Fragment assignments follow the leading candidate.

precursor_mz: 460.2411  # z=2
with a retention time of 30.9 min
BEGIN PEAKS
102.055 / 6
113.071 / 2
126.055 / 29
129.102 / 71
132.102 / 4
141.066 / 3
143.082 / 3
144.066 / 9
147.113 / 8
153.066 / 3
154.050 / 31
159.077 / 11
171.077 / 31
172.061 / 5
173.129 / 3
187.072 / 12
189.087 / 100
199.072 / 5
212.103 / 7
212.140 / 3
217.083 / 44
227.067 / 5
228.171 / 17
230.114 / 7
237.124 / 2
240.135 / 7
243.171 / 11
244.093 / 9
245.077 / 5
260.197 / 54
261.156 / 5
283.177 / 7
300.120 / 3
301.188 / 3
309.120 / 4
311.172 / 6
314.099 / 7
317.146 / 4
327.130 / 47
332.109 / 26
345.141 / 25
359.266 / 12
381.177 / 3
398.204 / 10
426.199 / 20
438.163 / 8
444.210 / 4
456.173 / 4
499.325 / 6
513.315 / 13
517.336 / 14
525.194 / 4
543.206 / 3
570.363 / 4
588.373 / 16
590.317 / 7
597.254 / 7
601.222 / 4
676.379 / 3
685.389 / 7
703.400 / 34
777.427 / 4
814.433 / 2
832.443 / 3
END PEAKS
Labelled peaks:
132.102 → y1 +I
260.197 → y2 +K
359.266 → y3 +V
517.336 → y5 +GT
588.373 → y6 +A
703.400 → y7 +D
832.443 → y8 +E
217.083 → b2 +SE
332.109 → b3 +D
243.171 → y2-NH3
499.325 → y5-H2O
570.363 → y6-H2O
685.389 → y7-H2O
814.433 → y8-H2O
199.072 → b2-H2O
314.099 → b3-H2O
543.206 → b6-H2O
189.087 → a2
141.066 → int(GT-H2O)
159.077 → int(GT)
187.072 → int(DA)
212.103 → int(AGT-H2O)
227.067 → int(ED-H2O)
228.171 → int(VK)
230.114 → int(AGT)
244.093 → int(DAG)
245.077 → int(ED)
345.141 → int(DAGT)
102.055 → E immonium
ID: SEDAGTVKI
Probability: 99%
Modified residues: none
Explained intensity: 55%
Species: Homo sapiens
Precursor neutral mass: 918.468 Da
Order not shown by the fragments: G5-T6

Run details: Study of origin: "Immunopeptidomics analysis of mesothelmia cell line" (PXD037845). Species sampled: Homo sapiens. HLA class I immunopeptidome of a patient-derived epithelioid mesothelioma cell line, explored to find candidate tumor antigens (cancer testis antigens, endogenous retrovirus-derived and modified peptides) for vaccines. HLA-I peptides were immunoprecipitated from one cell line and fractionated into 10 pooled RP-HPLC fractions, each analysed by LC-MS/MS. Measurement was carried out with no protease digestion. Measurements were performed with Orbitrap Fusion as the instrument.